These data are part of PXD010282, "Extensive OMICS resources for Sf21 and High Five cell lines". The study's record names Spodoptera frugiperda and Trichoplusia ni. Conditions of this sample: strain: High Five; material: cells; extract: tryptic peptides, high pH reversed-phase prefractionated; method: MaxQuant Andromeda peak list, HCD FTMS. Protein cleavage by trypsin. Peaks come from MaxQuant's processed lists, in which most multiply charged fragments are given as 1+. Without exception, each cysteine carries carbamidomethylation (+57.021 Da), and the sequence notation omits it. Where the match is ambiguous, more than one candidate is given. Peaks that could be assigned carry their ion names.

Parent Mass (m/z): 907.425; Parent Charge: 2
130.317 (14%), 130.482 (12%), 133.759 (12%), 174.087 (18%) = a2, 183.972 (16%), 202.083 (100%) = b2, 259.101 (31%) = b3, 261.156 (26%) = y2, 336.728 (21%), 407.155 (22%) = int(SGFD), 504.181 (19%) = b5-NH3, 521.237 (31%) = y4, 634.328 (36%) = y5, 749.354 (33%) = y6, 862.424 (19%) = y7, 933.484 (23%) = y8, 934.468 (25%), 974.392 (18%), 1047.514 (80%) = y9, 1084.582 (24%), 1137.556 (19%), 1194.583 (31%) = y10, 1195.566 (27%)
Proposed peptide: NSGFDVFNALDLMENK
Confidence: 99%
PTMs: none; Theoretical neutral mass: 1812.8352 Da; Explained intensity: 71%; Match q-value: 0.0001; Source protein: Glycylpeptide N-tetradecanoyltransferase (LOC118279516, A0A2H1WVX7); Measured neutral mass: 1812.835 Da